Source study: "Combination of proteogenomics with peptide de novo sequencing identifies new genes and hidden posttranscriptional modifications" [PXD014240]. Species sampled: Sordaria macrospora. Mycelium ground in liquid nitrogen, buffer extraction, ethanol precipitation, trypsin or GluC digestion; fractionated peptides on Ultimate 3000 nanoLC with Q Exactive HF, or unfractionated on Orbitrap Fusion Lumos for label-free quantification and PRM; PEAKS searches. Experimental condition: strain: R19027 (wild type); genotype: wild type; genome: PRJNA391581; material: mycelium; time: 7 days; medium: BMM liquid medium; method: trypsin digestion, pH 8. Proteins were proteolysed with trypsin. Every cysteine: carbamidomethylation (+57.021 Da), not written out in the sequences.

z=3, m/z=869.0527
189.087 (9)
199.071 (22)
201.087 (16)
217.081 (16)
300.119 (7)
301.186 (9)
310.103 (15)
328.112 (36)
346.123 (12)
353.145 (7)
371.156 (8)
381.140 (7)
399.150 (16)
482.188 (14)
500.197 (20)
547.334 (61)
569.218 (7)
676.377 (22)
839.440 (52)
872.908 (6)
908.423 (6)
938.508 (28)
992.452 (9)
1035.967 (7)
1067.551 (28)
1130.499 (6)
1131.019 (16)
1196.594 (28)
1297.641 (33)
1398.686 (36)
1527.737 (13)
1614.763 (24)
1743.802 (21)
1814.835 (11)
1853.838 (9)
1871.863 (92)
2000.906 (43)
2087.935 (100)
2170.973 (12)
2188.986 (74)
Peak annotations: a2 = 189.087, b2-H2O = 199.071, internal EA = 201.087, b2 = 217.081, b3-H2O = 328.112, b3 = 346.123, b4-H2O = 399.150, b5-H2O = 500.197, y4 = 547.334, y5 = 676.377, y6 = 839.440, y7 = 938.508, y17-NH3++ = 992.452, y18-NH3++ = 1035.967, y8 = 1067.551, y9 = 1196.594, y10 = 1297.641, y11 = 1398.686, y12 = 1527.737, y13 = 1614.763, y14 = 1743.802, y15 = 1814.835, y16-H2O = 1853.838, y16 = 1871.863, y17 = 2000.906, y18 = 2087.935, y19-H2O = 2170.973, y19 = 2188.986
Possible peptides:
- ESEATSEGAESETTEEVYEPFKR, probability 99%
Modifications: none | Chemical formula: C109H165N27O47 | Intensity explained: 89% | Cleavages seen: 18 of 22 | Protein: leucine--tRNA ligase (SMACR_02658, A0A8S9A836) | Organism: Sordaria macrospora | Measured neutral mass: 2604.136 Da